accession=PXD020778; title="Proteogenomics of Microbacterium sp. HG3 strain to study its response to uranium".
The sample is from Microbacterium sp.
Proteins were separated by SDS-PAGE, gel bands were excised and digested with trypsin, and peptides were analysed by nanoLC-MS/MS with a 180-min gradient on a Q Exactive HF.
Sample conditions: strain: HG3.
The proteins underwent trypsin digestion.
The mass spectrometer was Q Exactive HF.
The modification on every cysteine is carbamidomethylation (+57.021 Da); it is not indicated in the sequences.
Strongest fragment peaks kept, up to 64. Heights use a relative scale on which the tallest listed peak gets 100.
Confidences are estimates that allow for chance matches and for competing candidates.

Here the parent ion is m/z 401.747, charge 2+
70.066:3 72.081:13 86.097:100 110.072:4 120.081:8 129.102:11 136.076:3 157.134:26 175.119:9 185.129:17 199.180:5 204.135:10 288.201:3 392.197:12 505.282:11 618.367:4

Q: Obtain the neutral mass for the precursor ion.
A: Computed: 801.479 Da. Method: (m/z − 1.00728) × 2.

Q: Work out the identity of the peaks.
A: 86.097 is immonium L/I, 129.102 is y1-H2O, 157.134 is a2, 185.129 is b2, 204.135 is y2, 392.197 is y4, 505.282 is y5, 618.367 is y6

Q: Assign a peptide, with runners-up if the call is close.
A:
1) LAIIGMGK (confidence 99%)

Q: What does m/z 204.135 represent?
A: Ion: y2. m/z: 204.135. Corresponds to the last 2 residues (GK), charge 1+.

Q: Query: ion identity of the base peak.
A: m/z 86.097 is identified as immonium L/I, representing the immonium ion of leucine or isoleucine.

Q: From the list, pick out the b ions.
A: b2.